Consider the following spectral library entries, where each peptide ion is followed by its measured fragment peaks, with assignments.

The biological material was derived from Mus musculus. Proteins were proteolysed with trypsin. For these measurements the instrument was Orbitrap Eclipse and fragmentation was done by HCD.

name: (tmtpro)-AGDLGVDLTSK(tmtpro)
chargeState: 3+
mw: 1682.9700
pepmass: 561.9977
mz: [157.10, 171.08, 181.60, 201.12, 215.10, 215.14, 229.12, 230.17, 233.18, 272.12, 305.21, 312.16, 330.17, 331.20, 359.71, 376.25, 385.21, 388.29, 393.22, 433.27, 451.32, 520.34, 538.35, 548.30, 603.38, 621.39, 633.39, 639.40, 661.38, 700.39, 718.41, 752.48, 789.48, 817.47, 849.50, 867.51, 932.50, 962.54, 963.54, 968.56]
abundance: [5, 2, 2, 15, 5, 3, 4, 9, 3, 9, 9, 5, 4, 5, 7, 10, 2, 3, 4, 4, 40, 3, 69, 74, 4, 3, 3, 49, 27, 3, 100, 5, 5, 12, 3, 7, 50, 2, 3, 3]
ann: ["internal GV", null, null, "internal DL-CO", "internal VD", "internal LT", "internal DL", null, null, "internal GVD", "intact tag", "internal DLT-H2O", "internal DLT", null, null, "b1", "internal DLGV", null, null, "b2", "y1", "y2-H2O", "y2", "b3", null, "y3-H2O", "a4", "y3", "b4", "b5-H2O", "b5", "y4", "a6", "b6", "y5-H2O", "y5", "b7", null, null, null]
Estimated confidence: 99%

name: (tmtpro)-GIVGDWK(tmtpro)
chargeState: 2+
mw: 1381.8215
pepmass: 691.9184
mz: [110.07, 120.08, 136.08, 175.12, 175.16, 181.60, 230.17, 232.18, 233.18, 305.21, 323.22, 362.24, 388.29, 390.30, 406.26, 418.30, 434.26, 447.32, 451.32, 475.32, 519.35, 532.34, 546.39, 550.39, 574.39, 606.38, 631.41, 637.40, 647.37, 746.44, 809.45, 819.42, 833.51, 890.45, 908.51, 932.51, 1222.69, 1225.70, 1227.64, 1228.71]
abundance: [61, 20, 22, 32, 10, 67, 78, 26, 31, 85, 19, 94, 27, 17, 12, 29, 13, 56, 100, 80, 12, 12, 13, 14, 50, 12, 17, 90, 12, 97, 30, 12, 20, 13, 19, 14, 20, 22, 12, 12]
ann: [null, null, null, null, null, null, null, null, null, "intact tag", null, "b1", null, null, null, null, null, "a2", "y1", "b2", null, null, "a3", null, "b3", null, "b4", "y2", null, "b5", "y4", null, null, null, "y5", "b6", null, null, null, null]
Estimated confidence: 99%

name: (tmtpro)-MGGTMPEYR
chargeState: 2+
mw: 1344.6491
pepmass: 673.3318
mz: [136.08, 158.09, 175.12, 181.60, 199.11, 206.09, 227.10, 230.17, 305.21, 321.16, 321.21, 338.18, 390.17, 408.26, 436.25, 504.24, 547.25, 550.30, 564.28, 623.35, 633.33, 651.35, 655.39, 678.29, 695.32, 754.39, 782.39, 910.41, 1008.48, 1041.45, 1116.49, 1167.49, 1170.51, 1171.51, 1173.51, 1184.52, 1185.52, 1187.53, 1188.53, 1190.54]
abundance: [16, 12, 43, 14, 8, 8, 26, 12, 14, 23, 12, 100, 11, 8, 16, 8, 42, 9, 28, 8, 8, 36, 55, 7, 10, 12, 30, 20, 13, 7, 11, 15, 7, 11, 11, 50, 65, 22, 73, 61]
ann: ["immonium Y", "y1-NH3", "y1", null, "internal PE-CO", null, "internal PE", null, "intact tag", "y2-NH3", null, "y2", "internal PEY", "a1", "b1", null, "y4-NH3", "b3", "y4", "a4", "b4-H2O", "b4", null, "y5-NH3", "y5", "a5", "b5", "y8", "b7", null, null, null, null, null, null, null, null, null, null, null]
Estimated confidence: 99%

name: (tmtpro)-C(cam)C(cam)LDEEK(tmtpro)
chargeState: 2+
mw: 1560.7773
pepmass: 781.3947
mz: [147.42, 169.56, 173.15, 181.59, 181.60, 195.11, 230.17, 233.18, 247.39, 248.06, 258.94, 277.03, 279.62, 305.21, 321.55, 388.29, 420.24, 422.37, 437.25, 451.32, 462.54, 465.24, 504.75, 580.36, 597.28, 625.27, 709.41, 710.37, 824.43, 853.38, 937.51, 982.43, 1057.22, 1097.55, 1111.47, 1272.77, 1338.71, 1400.64, 1404.65, 1405.66]
abundance: [11, 11, 14, 26, 90, 12, 100, 38, 12, 12, 12, 12, 13, 75, 13, 23, 22, 13, 35, 56, 11, 47, 14, 31, 27, 31, 60, 13, 34, 89, 20, 42, 15, 15, 39, 15, 14, 41, 25, 48]
ann: [null, null, null, null, null, null, null, null, null, null, null, null, null, "intact tag", null, null, null, null, "a1", "y1", null, "b1", null, "y2", "a2", "b2", "y3", "a3", "y4", "b4", "y5", "b5", null, "y6", "b6", null, null, null, null, null]
Estimated confidence: 99%